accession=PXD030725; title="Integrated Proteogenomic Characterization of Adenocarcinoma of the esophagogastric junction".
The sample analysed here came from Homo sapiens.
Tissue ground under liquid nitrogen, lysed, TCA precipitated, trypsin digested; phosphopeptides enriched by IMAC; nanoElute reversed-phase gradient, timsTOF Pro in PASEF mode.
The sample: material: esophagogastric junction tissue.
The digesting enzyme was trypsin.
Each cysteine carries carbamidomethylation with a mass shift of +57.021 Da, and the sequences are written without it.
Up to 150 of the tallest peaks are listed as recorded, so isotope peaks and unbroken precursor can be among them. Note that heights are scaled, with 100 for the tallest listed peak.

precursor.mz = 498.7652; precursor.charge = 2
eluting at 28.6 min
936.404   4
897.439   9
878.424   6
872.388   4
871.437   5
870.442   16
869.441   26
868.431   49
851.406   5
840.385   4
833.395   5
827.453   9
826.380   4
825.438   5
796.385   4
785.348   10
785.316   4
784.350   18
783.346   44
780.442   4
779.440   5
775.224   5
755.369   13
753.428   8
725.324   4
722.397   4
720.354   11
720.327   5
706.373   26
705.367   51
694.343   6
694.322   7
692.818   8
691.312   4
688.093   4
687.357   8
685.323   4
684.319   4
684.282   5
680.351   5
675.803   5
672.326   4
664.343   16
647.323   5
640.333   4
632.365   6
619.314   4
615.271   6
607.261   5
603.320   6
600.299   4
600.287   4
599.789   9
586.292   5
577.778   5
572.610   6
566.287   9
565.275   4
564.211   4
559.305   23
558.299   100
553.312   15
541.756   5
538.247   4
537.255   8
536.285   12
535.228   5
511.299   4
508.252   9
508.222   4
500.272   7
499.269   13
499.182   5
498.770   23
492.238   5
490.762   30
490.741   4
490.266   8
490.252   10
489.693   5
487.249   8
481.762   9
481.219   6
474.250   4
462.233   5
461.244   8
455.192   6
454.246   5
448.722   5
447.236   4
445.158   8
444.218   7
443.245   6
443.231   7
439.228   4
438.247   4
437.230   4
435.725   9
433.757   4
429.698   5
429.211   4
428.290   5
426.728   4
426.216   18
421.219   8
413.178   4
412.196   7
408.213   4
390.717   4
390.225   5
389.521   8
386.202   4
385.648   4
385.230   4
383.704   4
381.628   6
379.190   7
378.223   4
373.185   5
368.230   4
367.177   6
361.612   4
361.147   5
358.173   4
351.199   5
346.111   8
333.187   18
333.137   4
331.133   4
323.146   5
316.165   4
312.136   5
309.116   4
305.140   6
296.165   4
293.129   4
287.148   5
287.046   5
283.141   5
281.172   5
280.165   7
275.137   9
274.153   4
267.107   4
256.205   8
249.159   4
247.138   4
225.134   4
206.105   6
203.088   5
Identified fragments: 333.187: y2 | 461.244: y3 | 558.299: y4 | 705.367: y5 | 868.431: y6 | 439.228: b3 | 536.285: b4 | 664.343: b5 | 316.165: y2-NH3 | 444.218: y3-NH3 | 851.406: y6-NH3 | 426.216: y6-NH3^2 | 274.153: b2-H2O | 275.137: b2-NH3 | 421.219: b3-H2O | 647.323: b5-NH3 | 833.395: b6-NH3 | 490.252: precursor-NH3^2 | 373.185: FPQ internal | 412.196: PQW internal | 559.305: y4 isotope | 706.373: y5 isotope | 869.441: y6 isotope | 870.442: y6 2nd isotope | 871.437: y6 3rd isotope
Candidates, best first:
1. KYFPQWK, 0.99
Elemental formula: C51H69N11O10; Share of listed intensity explained: 36%; Bonds covered: 5 of 6; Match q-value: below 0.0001; From protein: Pepsin A-3 (PGA3, P0DJD8); Species: Homo sapiens